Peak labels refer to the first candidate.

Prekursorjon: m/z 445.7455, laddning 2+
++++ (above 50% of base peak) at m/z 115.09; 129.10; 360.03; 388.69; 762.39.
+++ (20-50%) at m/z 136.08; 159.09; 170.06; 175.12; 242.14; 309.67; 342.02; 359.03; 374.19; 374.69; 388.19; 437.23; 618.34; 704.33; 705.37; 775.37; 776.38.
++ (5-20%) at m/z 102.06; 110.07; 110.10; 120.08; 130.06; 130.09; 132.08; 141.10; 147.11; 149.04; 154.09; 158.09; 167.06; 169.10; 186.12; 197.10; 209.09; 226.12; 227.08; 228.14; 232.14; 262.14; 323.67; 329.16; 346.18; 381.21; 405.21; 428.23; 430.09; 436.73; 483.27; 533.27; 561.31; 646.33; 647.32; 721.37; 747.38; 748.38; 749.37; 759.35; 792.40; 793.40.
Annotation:
* 762.39 = y8
* 309.67 = y6++
* 175.12 = y1
* 705.37 = y7
* 618.34 = y6
* 561.31 = y5
* 169.10 = b2-NH3
* 226.12 = internal GPA
* 120.08 = imm F
* 186.12 = b2
* 158.09 = y1-NH3
Proposed peptides:
1. KGSGPAAFR, very strong, 99%
PTMs: none
Formula: C39H63N13O11
Calculated monoisotopic mass: 889.4770 Da
Error: -0.6 ppm
Bond coverage: 5 of 8
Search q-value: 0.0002
Residues whose order the peaks leave open: P5-F8

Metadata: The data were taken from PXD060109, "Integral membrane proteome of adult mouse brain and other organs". Organism(s): Mus musculus. Conditions of this sample: genotype: wild type; material: kidney; extract: integral membrane fraction (carbonate-extracted); time: adult. Enzyme: trypsin.